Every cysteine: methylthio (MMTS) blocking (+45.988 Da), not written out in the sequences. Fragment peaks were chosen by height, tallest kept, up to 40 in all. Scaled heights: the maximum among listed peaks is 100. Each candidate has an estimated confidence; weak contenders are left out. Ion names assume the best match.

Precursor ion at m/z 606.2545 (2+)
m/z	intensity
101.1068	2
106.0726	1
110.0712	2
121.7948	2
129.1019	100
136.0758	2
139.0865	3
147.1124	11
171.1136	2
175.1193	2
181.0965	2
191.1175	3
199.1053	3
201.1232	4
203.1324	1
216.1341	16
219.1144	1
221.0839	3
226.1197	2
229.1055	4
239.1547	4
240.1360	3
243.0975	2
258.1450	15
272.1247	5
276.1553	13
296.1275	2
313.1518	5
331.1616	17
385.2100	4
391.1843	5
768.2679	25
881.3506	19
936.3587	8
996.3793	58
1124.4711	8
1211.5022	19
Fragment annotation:
y1: 147.1124
y2: 276.1553
y3: 391.1843
y6: 768.2679
y7: 881.3506
y8: 996.3793
y9: 1124.4711
b2: 216.1341
b3: 331.1616
b8: 936.3587
y1-H2O: 129.1019
y2-H2O: 258.1450
b2-NH3: 199.1053
b3-H2O: 313.1518
prec: 1211.5022
K immonium: 101.1068
Peptide call: SKDLNNCDEK, probability 99%
Modifications: only the fixed ones; Chemical formula: C46H78N14O20S2; Monoisotopic mass: 1210.4958 Da; Matched intensity: 86%; Backbone bonds with an ion: 7 of 9; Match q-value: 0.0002

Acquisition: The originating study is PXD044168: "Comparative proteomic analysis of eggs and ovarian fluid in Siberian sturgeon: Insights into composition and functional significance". Material from Acipenser baerii was analysed. Cleaved with trypsin. Recorded on Orbitrap Exploris 480.